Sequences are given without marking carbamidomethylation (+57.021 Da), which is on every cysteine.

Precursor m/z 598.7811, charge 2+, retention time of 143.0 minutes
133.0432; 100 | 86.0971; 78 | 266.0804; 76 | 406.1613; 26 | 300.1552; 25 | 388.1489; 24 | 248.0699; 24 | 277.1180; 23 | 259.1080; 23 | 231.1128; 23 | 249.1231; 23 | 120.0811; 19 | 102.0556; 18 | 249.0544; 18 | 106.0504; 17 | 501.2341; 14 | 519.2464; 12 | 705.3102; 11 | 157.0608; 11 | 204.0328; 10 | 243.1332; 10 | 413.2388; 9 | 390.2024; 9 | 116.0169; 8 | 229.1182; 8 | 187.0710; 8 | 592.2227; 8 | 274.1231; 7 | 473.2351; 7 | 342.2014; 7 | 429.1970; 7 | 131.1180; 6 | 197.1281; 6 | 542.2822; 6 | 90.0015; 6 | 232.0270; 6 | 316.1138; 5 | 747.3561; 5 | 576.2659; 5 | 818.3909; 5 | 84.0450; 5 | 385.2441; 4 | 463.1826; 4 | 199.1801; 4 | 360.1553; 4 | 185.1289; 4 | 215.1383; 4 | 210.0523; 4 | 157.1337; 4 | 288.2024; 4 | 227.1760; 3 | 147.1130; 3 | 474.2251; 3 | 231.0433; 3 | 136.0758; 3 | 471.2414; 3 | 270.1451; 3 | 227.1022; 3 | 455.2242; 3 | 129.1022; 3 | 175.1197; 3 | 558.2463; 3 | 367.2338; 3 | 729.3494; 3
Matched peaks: 133.0432 is imm C(cam); 86.0971 is imm L/I; 266.0804 is y2; 406.1613 is b3; 300.1552 is internal IDA; 388.1489 is b3-H2O; 248.0699 is y2-H2O; 277.1180 is b2; 259.1080 is b2-H2O; 249.1231 is a2; 120.0811 is imm F; 102.0556 is a1; 106.0504 is y1; 501.2341 is b4-H2O; 519.2464 is b4; 243.1332 is internal EI; 413.2388 is internal IIDA; 390.2024 is internal FEI; 229.1182 is internal ID; 187.0710 is internal DA; 274.1231 is internal LC; 342.2014 is internal IID; 747.3561 is b6; 818.3909 is b7; 84.0450 is imm E-H2O; 199.1801 is internal II-CO; 185.1289 is internal AL; 215.1383 is internal EI-CO; 157.1337 is internal AL-CO; 227.1760 is internal II; 471.2414 is internal EIID; 729.3494 is b6-H2O
Suggested sequence: EFEIIDALCS
Probability correct: 99%
Modified residues: only the fixed ones
Chemical formula: C52H81N11O19S
Calculated mass: 1195.5431 Da
Bonds covered: 7 of 9
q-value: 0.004
From protein: Small ribosomal subunit protein uS5 (rps-2, P51403)
Taxon: Caenorhabditis elegans
Specificity: one end was not made by the enzyme
Order taken from the database: E1-F2, I5-D6

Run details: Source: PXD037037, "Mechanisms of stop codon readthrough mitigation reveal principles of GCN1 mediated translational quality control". Organisms in this study: Caenorhabditis elegans and Homo sapiens. Proteolysis: trypsin. Instrument: Q Exactive HF; fragmentation: HCD.